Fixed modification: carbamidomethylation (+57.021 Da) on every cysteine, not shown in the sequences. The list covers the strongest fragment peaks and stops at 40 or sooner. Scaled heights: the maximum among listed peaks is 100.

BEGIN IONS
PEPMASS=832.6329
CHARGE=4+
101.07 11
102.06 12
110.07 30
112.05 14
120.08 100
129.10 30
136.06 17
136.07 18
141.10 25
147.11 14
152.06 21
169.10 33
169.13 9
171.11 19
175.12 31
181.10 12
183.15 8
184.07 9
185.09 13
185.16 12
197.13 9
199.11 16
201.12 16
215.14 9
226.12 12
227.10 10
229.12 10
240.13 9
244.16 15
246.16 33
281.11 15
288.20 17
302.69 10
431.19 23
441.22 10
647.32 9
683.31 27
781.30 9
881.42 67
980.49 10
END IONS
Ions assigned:
175.12	y1
246.16	y2
181.10	y3++
647.32	y6
881.42	y8
441.22	y8++
980.49	y9
781.30	b7
683.31	b7-H3PO4
141.10	int(AP-CO)
169.10	int(AP)
169.13	int(VP-CO)
171.11	int(IG)
197.13	int(VP)
199.11	int(PT)
201.12	int(DI-CO)
227.10	int(PE)
229.12	int(DI)
431.19	int(PAFD)
101.07	imm(Q)
102.06	imm(E)
110.07	imm(H)
120.08	imm(F)
Proposed peptide: DGDGRVT(ph)PEEAPTPAFDIGASALVPHGQTDAR (0.55); none of these (0.45)

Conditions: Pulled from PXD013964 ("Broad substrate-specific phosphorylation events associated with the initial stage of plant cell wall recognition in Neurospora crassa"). The sample is from Neurospora crassa. The sample: strain: FGSC 2489; genotype: wild type; medium: Vogel's salts, pre-grown on 2% sucrose; treatment: D-galacturonic acid + L-rhamnose; dose: 1 mM each; time: 2 minute; extract: IMAC phosphopeptide enrichment. The digestion used trypsin. Spectra from Q Exactive.